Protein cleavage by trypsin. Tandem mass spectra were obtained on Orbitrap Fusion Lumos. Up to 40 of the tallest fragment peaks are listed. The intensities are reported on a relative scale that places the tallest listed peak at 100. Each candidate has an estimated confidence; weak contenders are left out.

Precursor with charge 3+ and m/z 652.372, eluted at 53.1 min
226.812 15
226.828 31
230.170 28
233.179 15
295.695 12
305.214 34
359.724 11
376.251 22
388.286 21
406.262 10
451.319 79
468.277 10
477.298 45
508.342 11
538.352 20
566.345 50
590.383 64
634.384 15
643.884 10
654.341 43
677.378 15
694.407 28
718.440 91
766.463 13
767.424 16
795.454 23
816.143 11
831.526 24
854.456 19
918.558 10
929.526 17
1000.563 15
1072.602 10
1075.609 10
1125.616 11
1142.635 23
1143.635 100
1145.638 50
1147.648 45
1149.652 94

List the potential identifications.
[+304.2071]-TALQISGGQTQDK[+304.2071]
Estimated probability: 0.99

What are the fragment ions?
451.319,y1
566.345,y2
694.407,y3
795.454,y4
406.262,b1
477.298,b2
590.383,b3
718.440,b4
831.526,b5
918.558,b6
677.378,y3-NH3
1143.635,b9-NH3
305.214,cleaved tag

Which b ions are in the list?
b1, b2, b3, b4, b5 and b6.

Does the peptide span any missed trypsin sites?
None were missed.

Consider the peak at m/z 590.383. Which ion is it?
At m/z 590.383: b3, corresponding to the first 3 residues (TAL), charge 1+.